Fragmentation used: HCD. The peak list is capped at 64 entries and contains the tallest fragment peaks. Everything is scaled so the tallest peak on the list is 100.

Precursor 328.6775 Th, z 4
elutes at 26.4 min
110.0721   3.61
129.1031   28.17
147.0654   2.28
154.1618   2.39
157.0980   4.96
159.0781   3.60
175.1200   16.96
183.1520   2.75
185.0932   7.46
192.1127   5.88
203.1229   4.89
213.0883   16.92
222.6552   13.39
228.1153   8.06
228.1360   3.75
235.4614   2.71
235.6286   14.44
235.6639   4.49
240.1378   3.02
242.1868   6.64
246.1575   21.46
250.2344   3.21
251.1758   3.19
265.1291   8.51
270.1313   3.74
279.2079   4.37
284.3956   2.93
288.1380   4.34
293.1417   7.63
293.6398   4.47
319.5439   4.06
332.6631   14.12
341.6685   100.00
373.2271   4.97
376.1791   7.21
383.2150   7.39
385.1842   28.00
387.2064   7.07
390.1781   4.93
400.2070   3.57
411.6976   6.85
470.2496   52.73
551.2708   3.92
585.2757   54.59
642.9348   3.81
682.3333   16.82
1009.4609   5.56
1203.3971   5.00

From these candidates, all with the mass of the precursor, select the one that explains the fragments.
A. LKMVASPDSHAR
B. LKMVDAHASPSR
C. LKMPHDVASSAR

A
b and y ions matched: 15 for A, 4 for B and 5 for C.

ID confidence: almost certain
Marked peaks:
- imm(H), 110.0721
- int(SP-CO), 157.0980
- int(AS), 159.0781
- y1, 175.1200
- int(SP), 185.0932
- y3^2+, 192.1127
- int(PD), 213.0883
- y6^3+, 228.1153
- b4-NH3^2+, 228.1360
- y4^2+, 235.6286
- b2, 242.1868
- y2, 246.1575
- y5^2+, 293.1417
- y6-H2O^2+, 332.6631
- y6^2+, 341.6685
- b3, 373.2271
- y7-H2O^2+, 376.1791
- y3, 383.2150
- y7^2+, 385.1842
- y11^3+, 400.2070
- y8-H2O^2+, 411.6976
- y4, 470.2496
- y5, 585.2757
- y6, 682.3333